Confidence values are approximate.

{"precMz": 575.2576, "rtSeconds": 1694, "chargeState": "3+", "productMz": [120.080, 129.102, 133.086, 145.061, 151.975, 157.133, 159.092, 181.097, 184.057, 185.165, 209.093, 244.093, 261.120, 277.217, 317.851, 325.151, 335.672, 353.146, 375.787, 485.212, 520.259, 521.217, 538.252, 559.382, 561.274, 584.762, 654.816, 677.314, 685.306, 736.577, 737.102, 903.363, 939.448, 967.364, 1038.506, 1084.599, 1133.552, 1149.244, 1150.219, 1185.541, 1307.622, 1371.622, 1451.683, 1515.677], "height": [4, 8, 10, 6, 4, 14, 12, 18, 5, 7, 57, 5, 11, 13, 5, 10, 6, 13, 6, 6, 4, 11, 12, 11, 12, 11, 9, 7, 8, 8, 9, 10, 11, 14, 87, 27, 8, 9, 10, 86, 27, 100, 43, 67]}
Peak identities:
- y2 +NQ, 261.120
- y4 +SH, 485.212
- y6++ +GK, 335.672
- y9 +PRD, 1038.506
- y10 +M[+15.9949], 1185.541
- y11 +W, 1371.622
- y13 +GS, 1515.677
- y14+++ +P, 538.252
- b2 +[-17.0265]-QP, 209.093
- b4 +GS, 353.146
- y2-NH3, 244.093
- y10-NH3++, 584.762
- y11-CH4SO, 1307.622
- y11-H2O++, 677.314
- y13-CH4SO, 1451.683
- b5-H2O, 521.217
- a2, 181.097
- a4, 325.151
- GS internal, 145.061
- imm W, 159.092
Call: [-17.0265]-QPGSWM[+15.9949]PRDGKSHNQ (prob. 0.99)
PTMs: cyclisation to pyroglutamate on the N-terminus and oxidation on M6 | Error: -1.3 ppm | Intensity explained: 72% | Cleavages seen: 8 of 14 | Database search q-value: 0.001 | Stretches of unproven order: G3-S4, P7-D9, G10-K11, S12-H13, N14-Q15

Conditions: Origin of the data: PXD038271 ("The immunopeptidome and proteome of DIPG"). The specimen is from Homo sapiens. Recorded for this sample: strain: SU-DIPG35; material: cultured cells; health: diffuse intrinsic pontine glioma; medium: tumor stem medium; extract: HLA-A2 peptide pull-down (BB7.2); method: Q Exactive Plus, nanoLC-MS/MS DDA. Protease digestion: not performed.